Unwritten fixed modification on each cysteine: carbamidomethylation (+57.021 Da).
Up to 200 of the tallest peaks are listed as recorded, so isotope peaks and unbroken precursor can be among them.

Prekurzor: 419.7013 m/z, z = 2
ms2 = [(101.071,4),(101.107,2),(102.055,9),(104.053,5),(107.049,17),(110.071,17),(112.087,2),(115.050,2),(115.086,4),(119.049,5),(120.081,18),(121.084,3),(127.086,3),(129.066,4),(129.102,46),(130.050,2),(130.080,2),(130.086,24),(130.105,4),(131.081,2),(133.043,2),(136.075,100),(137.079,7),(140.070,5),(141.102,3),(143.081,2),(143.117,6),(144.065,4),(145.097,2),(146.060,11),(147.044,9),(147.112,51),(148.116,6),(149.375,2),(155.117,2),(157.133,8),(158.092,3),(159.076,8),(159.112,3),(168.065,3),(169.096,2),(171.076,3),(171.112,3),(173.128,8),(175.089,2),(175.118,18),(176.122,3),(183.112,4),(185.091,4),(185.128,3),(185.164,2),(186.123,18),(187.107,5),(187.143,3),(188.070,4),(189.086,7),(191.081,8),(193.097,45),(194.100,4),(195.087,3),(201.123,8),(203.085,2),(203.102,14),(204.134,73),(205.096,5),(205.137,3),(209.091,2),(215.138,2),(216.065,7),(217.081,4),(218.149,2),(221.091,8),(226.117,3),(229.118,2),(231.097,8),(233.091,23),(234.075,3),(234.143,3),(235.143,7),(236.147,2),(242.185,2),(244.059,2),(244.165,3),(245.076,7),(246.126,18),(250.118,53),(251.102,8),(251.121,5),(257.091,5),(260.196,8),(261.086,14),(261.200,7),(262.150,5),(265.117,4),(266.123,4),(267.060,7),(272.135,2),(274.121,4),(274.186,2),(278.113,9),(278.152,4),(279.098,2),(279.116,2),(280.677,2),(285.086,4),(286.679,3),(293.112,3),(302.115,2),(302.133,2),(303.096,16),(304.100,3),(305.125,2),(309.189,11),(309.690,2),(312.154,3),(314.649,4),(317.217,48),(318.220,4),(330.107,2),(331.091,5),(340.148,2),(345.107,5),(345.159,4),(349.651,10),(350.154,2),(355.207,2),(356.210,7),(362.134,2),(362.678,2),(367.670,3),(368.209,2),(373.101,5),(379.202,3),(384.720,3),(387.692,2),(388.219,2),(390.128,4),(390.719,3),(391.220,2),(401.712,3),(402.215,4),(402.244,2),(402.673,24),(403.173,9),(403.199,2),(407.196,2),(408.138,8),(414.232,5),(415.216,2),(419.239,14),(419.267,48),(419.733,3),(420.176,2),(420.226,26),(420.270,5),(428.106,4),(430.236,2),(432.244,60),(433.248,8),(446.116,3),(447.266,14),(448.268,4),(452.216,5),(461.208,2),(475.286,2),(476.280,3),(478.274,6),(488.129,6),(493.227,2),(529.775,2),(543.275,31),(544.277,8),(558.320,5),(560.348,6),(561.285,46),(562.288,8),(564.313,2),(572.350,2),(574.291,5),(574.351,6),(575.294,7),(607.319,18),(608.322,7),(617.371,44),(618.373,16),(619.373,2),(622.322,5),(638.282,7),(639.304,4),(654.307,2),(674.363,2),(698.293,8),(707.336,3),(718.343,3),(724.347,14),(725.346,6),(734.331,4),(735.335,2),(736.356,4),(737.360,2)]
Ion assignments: 147.112 -> y(1) +K, 204.134 -> y(2) +G, 317.217 -> y(3) +L, 432.244 -> y(4) +D, 561.285 -> y(5) +E, 724.347 -> y(6) +Y, 362.678 -> y(6)++, 278.113 -> b(2) +NY, 129.102 -> y(1)-H2O, 130.086 -> y(1)-NH3, 186.123 -> y(2)-H2O, 187.107 -> y(2)-NH3, 414.232 -> y(4)-H2O, 415.216 -> y(4)-NH3, 543.275 -> y(5)-H2O, 261.086 -> b(2)-NH3, 390.128 -> b(3)-NH3, 250.118 -> a(2), 143.117 -> int. LG-CO, 171.112 -> int. LG, 201.123 -> int. DL-CO, 217.081 -> int. ED-CO, 229.118 -> int. DL, 245.076 -> int. ED, 265.117 -> int. YE-CO, 293.112 -> int. YE, 408.138 -> int. YED, 101.107 -> K immonium, 102.055 -> E immonium, 136.075 -> Y immonium, 137.079 -> Y immonium M+1, 148.116 -> y(1) M+1, 205.137 -> y(2) M+1, 251.121 -> a(2) M+1, 279.116 -> b(2) M+1, 318.220 -> y(3) M+1, 433.248 -> y(4) M+1, 544.277 -> y(5)-H2O M+1, 562.288 -> y(5) M+1, 725.346 -> y(6) M+1
Best candidate: NYEDLGK
Confidence: almost certain, 99%
Theoretical neutral mass: 837.3868 Da; Backbone bonds with an ion: 6 of 6; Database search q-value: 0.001

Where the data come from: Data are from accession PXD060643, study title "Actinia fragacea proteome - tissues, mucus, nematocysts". This sample is of Actinia fragacea origin. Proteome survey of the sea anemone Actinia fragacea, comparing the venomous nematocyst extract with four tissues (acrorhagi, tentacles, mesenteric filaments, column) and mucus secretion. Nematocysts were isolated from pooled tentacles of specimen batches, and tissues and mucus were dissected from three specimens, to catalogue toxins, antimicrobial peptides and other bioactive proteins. The proteins underwent trypsin digestion. Acquired on Q Exactive HF.